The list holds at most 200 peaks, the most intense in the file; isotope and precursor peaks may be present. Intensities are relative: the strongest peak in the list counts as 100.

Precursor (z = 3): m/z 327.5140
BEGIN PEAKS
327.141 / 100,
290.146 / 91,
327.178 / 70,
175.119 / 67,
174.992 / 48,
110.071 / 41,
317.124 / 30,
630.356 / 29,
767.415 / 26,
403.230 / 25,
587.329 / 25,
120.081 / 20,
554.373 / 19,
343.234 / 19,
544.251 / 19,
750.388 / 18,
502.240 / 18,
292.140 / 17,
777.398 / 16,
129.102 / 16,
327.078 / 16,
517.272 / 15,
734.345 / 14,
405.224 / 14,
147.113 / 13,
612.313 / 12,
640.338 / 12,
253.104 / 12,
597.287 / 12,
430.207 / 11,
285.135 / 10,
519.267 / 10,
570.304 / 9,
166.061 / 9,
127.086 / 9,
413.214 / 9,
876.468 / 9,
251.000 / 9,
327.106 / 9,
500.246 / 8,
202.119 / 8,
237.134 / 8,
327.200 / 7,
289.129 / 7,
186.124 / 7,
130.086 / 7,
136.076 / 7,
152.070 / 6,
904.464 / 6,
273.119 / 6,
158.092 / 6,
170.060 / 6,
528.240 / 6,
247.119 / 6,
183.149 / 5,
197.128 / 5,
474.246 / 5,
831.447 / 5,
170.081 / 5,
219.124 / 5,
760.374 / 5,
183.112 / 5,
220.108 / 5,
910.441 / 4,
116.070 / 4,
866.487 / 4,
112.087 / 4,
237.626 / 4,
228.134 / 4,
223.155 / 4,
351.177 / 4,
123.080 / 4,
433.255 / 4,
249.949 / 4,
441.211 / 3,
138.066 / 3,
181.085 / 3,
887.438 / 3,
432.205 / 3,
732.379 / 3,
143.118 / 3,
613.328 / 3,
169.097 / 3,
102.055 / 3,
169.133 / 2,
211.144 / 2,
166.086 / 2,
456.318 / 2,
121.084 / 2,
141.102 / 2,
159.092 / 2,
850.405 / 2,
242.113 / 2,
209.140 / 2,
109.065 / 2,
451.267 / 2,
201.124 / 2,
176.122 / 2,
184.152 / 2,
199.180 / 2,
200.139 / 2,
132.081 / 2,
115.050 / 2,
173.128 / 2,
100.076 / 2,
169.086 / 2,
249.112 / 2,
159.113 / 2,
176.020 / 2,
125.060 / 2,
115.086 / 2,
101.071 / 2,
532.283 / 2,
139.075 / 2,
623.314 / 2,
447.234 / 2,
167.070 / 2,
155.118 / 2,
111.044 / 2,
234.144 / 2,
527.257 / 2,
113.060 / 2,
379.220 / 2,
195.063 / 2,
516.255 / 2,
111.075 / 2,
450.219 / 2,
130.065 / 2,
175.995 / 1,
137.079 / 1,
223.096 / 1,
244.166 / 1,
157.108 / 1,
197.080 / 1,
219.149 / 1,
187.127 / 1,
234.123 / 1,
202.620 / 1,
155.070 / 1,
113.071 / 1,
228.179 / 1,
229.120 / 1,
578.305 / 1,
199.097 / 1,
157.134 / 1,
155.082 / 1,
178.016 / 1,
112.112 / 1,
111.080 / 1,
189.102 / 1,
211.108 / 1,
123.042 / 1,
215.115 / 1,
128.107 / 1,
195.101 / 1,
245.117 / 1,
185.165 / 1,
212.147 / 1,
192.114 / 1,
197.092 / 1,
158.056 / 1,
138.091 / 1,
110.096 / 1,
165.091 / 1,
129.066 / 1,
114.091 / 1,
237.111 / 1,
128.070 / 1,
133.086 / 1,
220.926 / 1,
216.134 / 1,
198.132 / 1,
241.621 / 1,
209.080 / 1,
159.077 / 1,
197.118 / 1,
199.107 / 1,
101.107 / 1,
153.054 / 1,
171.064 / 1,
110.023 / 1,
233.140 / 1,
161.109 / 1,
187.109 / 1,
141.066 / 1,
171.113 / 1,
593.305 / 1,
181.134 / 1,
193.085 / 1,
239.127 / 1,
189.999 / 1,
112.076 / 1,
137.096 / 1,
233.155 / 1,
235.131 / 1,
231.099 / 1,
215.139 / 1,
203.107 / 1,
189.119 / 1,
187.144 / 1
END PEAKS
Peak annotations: 175.119 (y1); 290.146 (y2); 403.230 (y3); 202.119 (y3++); 517.272 (y4); 630.356 (y5); 767.415 (y6); 866.487 (y7); 351.177 (b3); 578.305 (b5); 157.108 (y1-H2O); 158.092 (y1-NH3); 273.119 (y2-NH3); 500.246 (y4-NH3); 613.328 (y5-NH3); 750.388 (y6-NH3); 197.092 (b2-NH3); 447.234 (b4-NH3); 186.124 (a2); 110.071 (imm H); 112.087 (imm R-NH3); 111.075 (imm H M+1); 176.122 (y1 M+1); 187.127 (a2 M+1); 202.620 (y3++ M+1)
Best hit: NVHLNLDR
Match confidence: 99%
Error: +0.2 ppm
Cleavages seen: 7 of 7
Precursor neutral mass: 979.520 Da
Order not fixed by the main ion series: none

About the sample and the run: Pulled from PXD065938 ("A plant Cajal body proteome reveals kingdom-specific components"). Source organism: Nicotiana benthamiana. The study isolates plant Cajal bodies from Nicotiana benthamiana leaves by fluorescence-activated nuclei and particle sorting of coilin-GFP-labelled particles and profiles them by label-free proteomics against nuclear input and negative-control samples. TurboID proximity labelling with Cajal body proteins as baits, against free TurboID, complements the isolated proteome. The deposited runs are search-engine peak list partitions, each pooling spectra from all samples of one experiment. Sample details: material: leaf nuclear fractions and isolated Cajal bodies; extract: fluorescence-activated sorted nuclei and particles, crosslink reversed; method: label-free, Orbitrap Exploris 480, top20 HCD; pooled peak list. Proteins were subjected to digestion with trypsin. These are deconvoluted peaks, so an ion of higher charge, the precursor included, can appear at its 1+ m/z.